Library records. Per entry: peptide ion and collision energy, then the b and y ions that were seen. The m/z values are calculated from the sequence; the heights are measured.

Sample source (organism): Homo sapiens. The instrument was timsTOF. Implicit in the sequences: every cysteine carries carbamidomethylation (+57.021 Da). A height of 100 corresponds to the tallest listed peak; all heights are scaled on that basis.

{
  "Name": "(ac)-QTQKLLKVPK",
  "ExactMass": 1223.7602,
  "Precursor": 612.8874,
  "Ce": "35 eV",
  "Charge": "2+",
  "mz_values": [244.166,272.124,471.329,528.278,584.413,641.362,754.446,953.651,981.609],
  "intensity_values": [63,92,88,30,44,100,53,100,51],
  "annotation": ["y2","b2","y4","b4","y5","b5","b6","y8","b8"]
}

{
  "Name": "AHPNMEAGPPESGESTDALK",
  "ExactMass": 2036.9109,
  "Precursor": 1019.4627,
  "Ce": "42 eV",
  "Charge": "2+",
  "mz_values": [260.197,551.240,634.341,751.319,763.383,808.341,820.405,1230.585,1287.606,1358.643],
  "intensity_values": [100,57,42,63,48,50,55,95,57,67],
  "annotation": ["y2","b5","y6","b7","y7","b8","y8","y12","y13","y14"]
}

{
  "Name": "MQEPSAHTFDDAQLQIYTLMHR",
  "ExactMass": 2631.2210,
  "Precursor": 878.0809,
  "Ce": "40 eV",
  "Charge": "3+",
  "mz_values": [260.106,312.178,389.149,410.710,443.218,467.252,531.282,556.302,573.234,587.824,630.253,657.350,665.772,729.801,786.343,820.413,850.373,882.377,906.915,933.497,988.446,994.986,1061.556,1122.547,1144.473,1174.640,1259.500,1330.537,1458.595,1571.679],
  "intensity_values": [31,34,41,38,50,37,38,19,41,43,39,18,47,52,25,100,77,19,31,39,26,38,38,56,28,38,16,24,17,13],
  "annotation": ["b2","y2","b3","y6 2+","y3","y7 2+","y8 2+","y4","b5","y9 2+","b11 2+","y5","b12 2+","b13 2+","b14 2+","y6","b15 2+","b8","b16 2+","y7","b17 2+","y16 2+","y8","y19 2+","b10","y9","b11","b12","b13","b14"]
}

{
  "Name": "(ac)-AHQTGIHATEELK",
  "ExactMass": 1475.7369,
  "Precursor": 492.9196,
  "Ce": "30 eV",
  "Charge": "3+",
  "mz_values": [251.114,260.197,379.172,389.239,394.196,414.217,429.714,480.220,480.238,499.269,518.282,537.242,544.760,549.793,609.281,613.822,619.330,650.326,682.352,690.367,787.385,827.426,858.422,1098.579,1217.555,1226.638],
  "intensity_values": [27,44,31,29,100,22,45,27,43,32,24,57,59,43,33,27,44,59,57,49,25,65,18,14,17,16],
  "annotation": ["b2","y2","b3","y3","b7 2+","y7 2+","b8 2+","b4","b9 2+","y9 2+","y4","b5","b10 2+","y10 2+","b11 2+","y11 2+","y5","b6","y12 2+","y6","b7","y7","b8","y10","b11","y11"]
}